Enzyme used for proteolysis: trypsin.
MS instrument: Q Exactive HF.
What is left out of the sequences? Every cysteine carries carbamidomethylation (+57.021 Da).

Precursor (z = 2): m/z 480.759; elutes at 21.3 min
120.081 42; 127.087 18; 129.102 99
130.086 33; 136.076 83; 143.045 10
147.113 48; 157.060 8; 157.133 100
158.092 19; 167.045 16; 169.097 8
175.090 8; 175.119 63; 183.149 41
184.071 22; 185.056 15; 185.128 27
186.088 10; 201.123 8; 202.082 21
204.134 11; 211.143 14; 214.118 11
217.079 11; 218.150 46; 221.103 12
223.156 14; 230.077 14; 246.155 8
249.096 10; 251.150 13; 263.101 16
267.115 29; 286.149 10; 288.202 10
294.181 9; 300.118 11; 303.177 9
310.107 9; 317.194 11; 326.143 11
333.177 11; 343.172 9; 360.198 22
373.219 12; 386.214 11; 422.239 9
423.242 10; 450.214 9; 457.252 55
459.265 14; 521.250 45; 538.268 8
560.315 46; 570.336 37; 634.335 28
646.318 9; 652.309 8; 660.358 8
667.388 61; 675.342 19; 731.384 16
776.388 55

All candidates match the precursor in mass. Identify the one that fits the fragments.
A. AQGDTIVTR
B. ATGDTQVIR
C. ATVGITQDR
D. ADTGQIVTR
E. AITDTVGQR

Option E. Match counts for b and y ions: 1 for A, 2 for B, 1 for C, 1 for D and 8 for E.

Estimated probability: 99%
Peak assignments:
a_2+: 157.133
y_1-NH3+: 158.092
y_1+: 175.119
b_2+: 185.128
y_2-NH3+: 286.149
y_2+: 303.177
y_3-NH3+: 343.172
y_3+: 360.198
y_4+: 459.265
y_5+: 560.315
y_6+: 675.342
y_7+: 776.388